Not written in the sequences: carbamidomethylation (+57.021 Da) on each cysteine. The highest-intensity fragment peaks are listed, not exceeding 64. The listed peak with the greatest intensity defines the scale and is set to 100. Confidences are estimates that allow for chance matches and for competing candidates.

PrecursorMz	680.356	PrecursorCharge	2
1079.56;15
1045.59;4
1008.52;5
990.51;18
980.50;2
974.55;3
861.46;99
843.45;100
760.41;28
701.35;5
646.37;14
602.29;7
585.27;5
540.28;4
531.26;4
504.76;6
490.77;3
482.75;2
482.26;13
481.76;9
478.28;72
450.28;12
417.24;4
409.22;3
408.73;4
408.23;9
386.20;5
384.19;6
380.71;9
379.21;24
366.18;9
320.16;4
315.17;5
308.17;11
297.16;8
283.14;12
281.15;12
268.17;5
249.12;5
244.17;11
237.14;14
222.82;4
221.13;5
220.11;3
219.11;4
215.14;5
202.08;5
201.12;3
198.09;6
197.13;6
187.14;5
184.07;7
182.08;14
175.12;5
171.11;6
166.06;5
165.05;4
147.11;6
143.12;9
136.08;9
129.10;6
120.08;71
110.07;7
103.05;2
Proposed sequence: VHAAVPANTFAVY
Probability correct: 0.99
Mods: none | Formula: C64H94N16O17 | Calculated monoisotopic mass: 1358.6983 Da | Explained intensity: 78% | Bond coverage: 10 of 12 | Measured neutral mass: 1358.697 Da | Peptide ends: one end was not made by the enzyme | Order not fixed by the main ion series: V1-H2, P6-A7
Ions assigned:
1079.56;15 [b11]
1045.59;4 [none]
1008.52;5 [b10]
990.51;18 [b10-18]
980.50;2 [none]
974.55;3 [none]
861.46;99 [b9]
843.45;100 [b9-18]
760.41;28 [b8]
701.35;5 [none]
646.37;14 [b7]
602.29;7 [int(PANTFA)]
585.27;5 [none]
540.28;4 [b11^2]
531.26;4 [none]
504.76;6 [b10^2]
490.77;3 [none]
482.75;2 [none]
482.26;13 [none]
481.76;9 [none]
478.28;72 [b5]
450.28;12 [a5]
417.24;4 [none]
409.22;3 [none]
408.73;4 [none]
408.23;9 [none]
386.20;5 [none]
384.19;6 [int(PANT)]
380.71;9 [b8^2]
379.21;24 [b4]
366.18;9 [none]
320.16;4 [int(TFA)]
315.17;5 [none]
308.17;11 [b3]
297.16;8 [none]
283.14;12 [int(PAN)]
281.15;12 [y2]
268.17;5 [int(AVP)]
249.12;5 [int(TF)]
244.17;11 [none]
237.14;14 [b2]
222.82;4 [none]
221.13;5 [int(TF-28)]
220.11;3 [none]
219.11;4 [int(FA)]
215.14;5 [none]
202.08;5 [none]
201.12;3 [none]
198.09;6 [none]
197.13;6 [int(VP)]
187.14;5 [none]
184.07;7 [none]
182.08;14 [y1]
175.12;5 [none]
171.11;6 [int(AV)]
166.06;5 [none]
165.05;4 [none]
147.11;6 [none]
143.12;9 [int(AV-28)]
136.08;9 [imm Y]
129.10;6 [none]
120.08;71 [imm F]
110.07;7 [imm H]
103.05;2 [none]

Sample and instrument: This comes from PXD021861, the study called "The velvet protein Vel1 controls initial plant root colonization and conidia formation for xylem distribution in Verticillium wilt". Derived from Verticillium dahliae JR2. Sample details: strain: JR2; material: mycelium; medium: potato dextrose medium; time: 72 h growth; extract: GFP-Trap affinity pull-down. Proteolysis was carried out with trypsin. The experiment used Q Exactive HF as its mass spectrometer. The software merged each recognised isotope cluster into one peak at charge 1.